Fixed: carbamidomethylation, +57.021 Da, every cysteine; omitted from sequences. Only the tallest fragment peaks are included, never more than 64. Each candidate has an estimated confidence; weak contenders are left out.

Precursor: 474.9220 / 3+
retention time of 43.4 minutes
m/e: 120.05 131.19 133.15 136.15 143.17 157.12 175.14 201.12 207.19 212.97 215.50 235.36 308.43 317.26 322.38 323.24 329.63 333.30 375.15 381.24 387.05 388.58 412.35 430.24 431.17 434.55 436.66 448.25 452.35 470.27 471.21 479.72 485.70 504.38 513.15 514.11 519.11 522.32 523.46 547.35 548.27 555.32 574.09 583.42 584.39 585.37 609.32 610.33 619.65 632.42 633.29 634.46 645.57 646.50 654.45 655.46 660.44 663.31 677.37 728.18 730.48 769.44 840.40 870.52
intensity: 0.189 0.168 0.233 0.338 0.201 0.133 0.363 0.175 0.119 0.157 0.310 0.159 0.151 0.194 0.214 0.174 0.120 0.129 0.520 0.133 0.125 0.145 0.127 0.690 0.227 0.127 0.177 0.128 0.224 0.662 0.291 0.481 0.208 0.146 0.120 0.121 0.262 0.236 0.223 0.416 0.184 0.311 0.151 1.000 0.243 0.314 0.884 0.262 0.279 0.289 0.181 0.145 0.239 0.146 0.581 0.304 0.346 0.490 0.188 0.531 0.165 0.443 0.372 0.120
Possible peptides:
#1 RIVTIACSFAER [99%]
PTMs: only the fixed ones; Molecular formula: C61H103N19O18S; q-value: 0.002
Fragment annotation: imm F = 120.05, y1-H2O+ = 157.12, y1+ = 175.14, y3+ = 375.15, b4-H2O+ = 452.35, b4+ = 470.27, y4+ = 522.32, b5+ = 583.42, b5+ iso1 = 584.39, y5+ = 609.32, y5+ iso1 = 610.33, b6+ = 654.45, b6+ iso1 = 655.46, y6+ = 769.44, y7+ = 840.40

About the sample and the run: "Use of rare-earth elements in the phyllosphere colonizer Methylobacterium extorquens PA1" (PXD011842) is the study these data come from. The sample was obtained from Methylorubrum extorquens PA1. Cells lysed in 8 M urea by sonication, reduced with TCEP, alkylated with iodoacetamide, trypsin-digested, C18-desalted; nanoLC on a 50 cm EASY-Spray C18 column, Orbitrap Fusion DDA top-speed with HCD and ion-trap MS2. Sample details: strain: PA1; material: bacterial cells. Peptides were produced with trypsin as the protease. Instrument and fragmentation method: Orbitrap Fusion, HCD. MS2 resolution: low (0.5 m/z tolerance).